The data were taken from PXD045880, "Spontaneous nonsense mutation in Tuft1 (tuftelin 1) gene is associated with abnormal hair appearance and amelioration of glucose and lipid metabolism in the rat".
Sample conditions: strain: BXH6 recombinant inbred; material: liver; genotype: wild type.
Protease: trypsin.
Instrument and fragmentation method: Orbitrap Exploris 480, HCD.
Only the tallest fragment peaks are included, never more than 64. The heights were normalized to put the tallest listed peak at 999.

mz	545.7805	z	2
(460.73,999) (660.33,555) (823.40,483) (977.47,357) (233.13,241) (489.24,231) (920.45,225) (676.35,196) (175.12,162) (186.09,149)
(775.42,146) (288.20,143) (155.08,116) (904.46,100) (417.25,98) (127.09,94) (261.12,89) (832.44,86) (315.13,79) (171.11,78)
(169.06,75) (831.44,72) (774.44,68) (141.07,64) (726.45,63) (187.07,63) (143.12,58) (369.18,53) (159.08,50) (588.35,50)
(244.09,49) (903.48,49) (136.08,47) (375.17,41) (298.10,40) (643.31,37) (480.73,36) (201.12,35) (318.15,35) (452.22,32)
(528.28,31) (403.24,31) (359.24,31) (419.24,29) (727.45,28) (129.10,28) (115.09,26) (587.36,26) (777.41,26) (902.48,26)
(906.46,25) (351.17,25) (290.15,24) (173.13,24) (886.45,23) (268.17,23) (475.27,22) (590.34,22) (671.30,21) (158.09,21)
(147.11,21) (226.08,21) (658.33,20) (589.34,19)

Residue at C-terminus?
The residue is arginine (R).

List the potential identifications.
LGPYNEELR
Confidence: 99%
Not ruled out: -

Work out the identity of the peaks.
- int. GP-CO, 127.09
- imm. Y, 136.08
- a2, 143.12
- int. GP, 155.08
- y1-NH3, 158.09
- b2, 171.11
- y1, 175.12
- int. NE-H2O, 226.08
- int. PY-CO, 233.13
- int. NE, 244.09
- int. PY, 261.12
- b3, 268.17
- y2, 288.20
- int. GPY, 318.15
- int. PYN, 375.17
- y3, 417.25
- y7^2, 460.73
- y8-NH3^2, 480.73
- y8^2, 489.24
- y4-H2O, 528.28
- y5-NH3, 643.31
- y5, 660.33
- y6, 823.40
- y7, 920.45
- y8, 977.47

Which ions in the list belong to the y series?
y1, y2, y3, y5, y6, y7 and y8.

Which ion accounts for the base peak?
m/z 460.73 corresponds to y7^2, i.e. the last 7 residues (PYNEELR), charge 2+.